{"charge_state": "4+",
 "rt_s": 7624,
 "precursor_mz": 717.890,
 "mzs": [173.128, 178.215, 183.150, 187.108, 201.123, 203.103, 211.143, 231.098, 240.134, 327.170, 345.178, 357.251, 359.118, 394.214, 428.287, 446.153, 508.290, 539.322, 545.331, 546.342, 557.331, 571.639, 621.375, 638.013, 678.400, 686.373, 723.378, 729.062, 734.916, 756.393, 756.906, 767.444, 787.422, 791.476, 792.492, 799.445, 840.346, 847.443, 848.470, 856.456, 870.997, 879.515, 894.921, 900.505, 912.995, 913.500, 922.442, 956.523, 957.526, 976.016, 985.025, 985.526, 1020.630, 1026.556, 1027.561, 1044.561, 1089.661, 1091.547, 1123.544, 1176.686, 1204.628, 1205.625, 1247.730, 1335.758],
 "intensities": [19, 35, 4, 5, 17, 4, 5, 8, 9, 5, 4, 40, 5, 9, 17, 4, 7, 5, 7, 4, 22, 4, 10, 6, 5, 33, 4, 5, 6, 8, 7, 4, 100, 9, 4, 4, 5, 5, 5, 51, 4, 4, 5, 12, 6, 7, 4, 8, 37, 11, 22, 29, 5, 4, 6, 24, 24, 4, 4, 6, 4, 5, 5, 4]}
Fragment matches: 357.251 y3 +PLK, 428.287 y4 +A, 557.331 y5 +E, 686.373 y6 +E, 787.422 y7 +T, 394.214 y7^2, 900.505 y8 +I, 957.526 y9 +G, 1044.561 y10 +S, 201.123 b2 +TV, 508.290 b5 +LGH, 621.375 b6 +L, 678.400 b7 +G, 791.476 b8 +I, 1020.630 b10 +TK, 734.916 b14^2, 856.456 b17^2 +GAD, 912.995 b18^2 +L, 956.523 b19^2 +S, 638.013 b19^3, 985.025 b20^2 +G, 539.322 y5-H2O, 1026.556 y10-H2O, 847.443 b17-H2O^2, 976.016 b20-H2O^2, 173.128 a2, 183.150 internal PL-CO, 203.103 internal TE-CO, 211.143 internal PL, 231.098 internal TE, 359.118 internal N[Deamidated]GAD, 913.500 b18^2+i, 985.526 b20^2+i
Putative peptide: TVLGHLGITKVFSN[Deamidated]GADLSGITEEAPLK 0.90
Mods: deamidation on N14; Calculated mass: 2867.5280 Da; Intensity explained: 73%; Residues the ladder does not order: T1-V2, L3-H5, T9-K10, V11-N14, G15-D17, P26-K28

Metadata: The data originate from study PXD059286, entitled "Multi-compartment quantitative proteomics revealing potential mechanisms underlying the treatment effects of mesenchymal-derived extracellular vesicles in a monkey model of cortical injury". The sample comes from Macaca mulatta. High Select depletion of abundant plasma proteins, detergent-cocktail extraction, precipitation and on-pellet trypsin digestion (SEPOD); nano-LC on 65 cm CSH C18 column, 180 min gradient, Orbitrap Fusion Lumos DDA, 240k MS1, HCD MS2 in Orbitrap. Sample details: material: depleted plasma; health: cortical injury of primary motor cortex; time: 14 days after injury (before second infusion). Peptides were produced with trypsin as the protease. Instrument: Orbitrap Fusion Lumos; fragmentation: HCD.